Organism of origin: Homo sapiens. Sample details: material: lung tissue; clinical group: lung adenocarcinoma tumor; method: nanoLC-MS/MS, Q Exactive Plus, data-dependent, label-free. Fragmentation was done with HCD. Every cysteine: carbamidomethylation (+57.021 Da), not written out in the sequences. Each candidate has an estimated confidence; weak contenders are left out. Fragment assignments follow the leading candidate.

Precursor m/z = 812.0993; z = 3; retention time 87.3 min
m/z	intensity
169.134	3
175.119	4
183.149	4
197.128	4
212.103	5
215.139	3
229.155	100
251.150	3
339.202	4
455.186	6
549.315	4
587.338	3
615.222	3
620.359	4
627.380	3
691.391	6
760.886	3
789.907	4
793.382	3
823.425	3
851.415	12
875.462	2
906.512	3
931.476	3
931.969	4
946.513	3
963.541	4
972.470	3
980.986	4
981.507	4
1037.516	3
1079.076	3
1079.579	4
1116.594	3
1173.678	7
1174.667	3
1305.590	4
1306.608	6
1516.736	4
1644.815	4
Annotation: y1 (175.119), b2 (212.103), y11++ (587.338), y16++ (875.462), y8 (906.512), y9-NH3 (946.513), y9 (963.541), y11 (1173.678)
Peptide call: NPNFLVDFGKEPLGPALAHELR, probability 90%
Monoisotopic mass: 2433.2805 Da; Error: -1.8 ppm; Explained intensity: 13%; Backbone bonds with an ion: 6 of 21; From protein: Methanethiol oxidase (SELENBP1, Q13228); Protein's organism: Homo sapiens; Observed mass: 2433.276 Da